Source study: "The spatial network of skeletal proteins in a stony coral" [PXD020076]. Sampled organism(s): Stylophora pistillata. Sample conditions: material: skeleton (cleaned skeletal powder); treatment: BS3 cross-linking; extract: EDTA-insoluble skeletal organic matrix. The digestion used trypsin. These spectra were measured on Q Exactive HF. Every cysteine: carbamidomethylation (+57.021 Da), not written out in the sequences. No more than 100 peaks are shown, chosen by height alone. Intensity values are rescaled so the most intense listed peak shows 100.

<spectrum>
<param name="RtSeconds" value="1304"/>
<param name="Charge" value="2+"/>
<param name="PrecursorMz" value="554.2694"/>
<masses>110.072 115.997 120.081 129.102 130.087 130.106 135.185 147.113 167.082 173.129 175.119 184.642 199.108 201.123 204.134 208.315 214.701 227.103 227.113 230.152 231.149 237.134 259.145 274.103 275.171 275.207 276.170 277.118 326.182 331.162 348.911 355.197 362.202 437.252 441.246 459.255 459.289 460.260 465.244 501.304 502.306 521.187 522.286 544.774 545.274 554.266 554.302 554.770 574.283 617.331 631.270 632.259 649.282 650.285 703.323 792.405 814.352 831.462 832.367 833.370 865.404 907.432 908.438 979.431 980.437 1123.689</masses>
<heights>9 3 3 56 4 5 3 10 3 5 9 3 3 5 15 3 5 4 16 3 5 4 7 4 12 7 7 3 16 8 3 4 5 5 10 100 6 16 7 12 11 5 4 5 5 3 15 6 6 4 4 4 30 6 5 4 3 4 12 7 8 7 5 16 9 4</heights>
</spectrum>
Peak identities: 147.113 is y1 +K | 204.134 is y2 +G | 275.171 is y3 +A | 362.202 is y4 +S | 459.255 is y5 +P | 574.283 is y6 +D | 703.323 is y7 +E | 832.367 is y8 +E | 979.431 is y9 +F | 276.170 is b2 +KF | 649.282 is b5 +EED | 129.102 is y1-H2O | 130.087 is y1-NH3 | 441.246 is y5-H2O | 814.352 is y8-H2O | 259.145 is b2-NH3 | 631.270 is b5-H2O | 632.259 is b5-NH3 | 554.266 is precursor²⁺ | 277.118 is internal FE | 521.187 is internal FEED | 120.081 is imm(F) | 130.106 is y1-H2O M+1 | 460.260 is y5 M+1 | 650.285 is b5 M+1 | 833.370 is y8 M+1 | 980.437 is y9 M+1
Candidate peptides:
1) KFEEDPSAGK [0.99]
Molecular formula: C48H74N12O18
Species: Stylophora pistillata
Order taken from the database: none